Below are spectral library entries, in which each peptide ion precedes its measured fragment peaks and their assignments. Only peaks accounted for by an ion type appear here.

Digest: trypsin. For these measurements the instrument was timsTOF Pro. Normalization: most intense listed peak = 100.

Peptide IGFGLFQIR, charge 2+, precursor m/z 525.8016
416.2561 23 y3+
563.3229 29 y4+
733.4279 47 y6+
880.4922 12 y7+
937.5096 100 y8+
Estimated probability: 0.99